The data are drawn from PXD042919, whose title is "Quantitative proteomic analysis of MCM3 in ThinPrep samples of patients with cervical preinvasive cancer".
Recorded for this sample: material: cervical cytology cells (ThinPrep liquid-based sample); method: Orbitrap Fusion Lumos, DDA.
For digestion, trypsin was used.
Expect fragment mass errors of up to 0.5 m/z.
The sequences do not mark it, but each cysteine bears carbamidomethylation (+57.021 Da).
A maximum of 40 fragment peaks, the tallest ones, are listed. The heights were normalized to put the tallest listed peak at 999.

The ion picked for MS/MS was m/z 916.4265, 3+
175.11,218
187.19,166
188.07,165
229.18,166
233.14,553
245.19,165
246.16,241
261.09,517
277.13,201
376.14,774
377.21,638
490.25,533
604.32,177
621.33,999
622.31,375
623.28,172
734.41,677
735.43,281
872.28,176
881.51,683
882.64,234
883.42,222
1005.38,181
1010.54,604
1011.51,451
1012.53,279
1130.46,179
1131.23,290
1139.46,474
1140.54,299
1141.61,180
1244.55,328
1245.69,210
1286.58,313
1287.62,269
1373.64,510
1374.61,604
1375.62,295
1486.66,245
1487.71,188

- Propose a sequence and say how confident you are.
  MEDLDTNADKQLSFEEFIMLMAR
How sure: 0.99
Close rivals: -

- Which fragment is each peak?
  y1	175.11
y2-NH3	229.18
a2	233.14
b4 2+	245.19
y2	246.16
b2	261.09
b3	376.14
y3	377.21
y4	490.25
b5 or y5-NH3	604.32
y5	621.33
y5 iso1	622.31
y6	734.41
y6 iso1	735.43
y14 2+ or b8-H2O	872.28
y7	881.51
y7 iso1	882.64
b9	1005.38
y8	1010.54
y8 iso1	1011.51
y19 2+	1130.46
y9	1139.46
y9 iso1	1140.54
y21 2+	1244.55
y10	1286.58
y10 iso1	1287.62
y11	1373.64
b12	1374.61
b12 iso1	1375.62
y12	1486.66
y12 iso1	1487.71

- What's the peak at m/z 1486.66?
  The ion y12 gives the peak at m/z 1486.66; it corresponds to the last 12 residues (LSFEEFIMLMAR), charge 1+.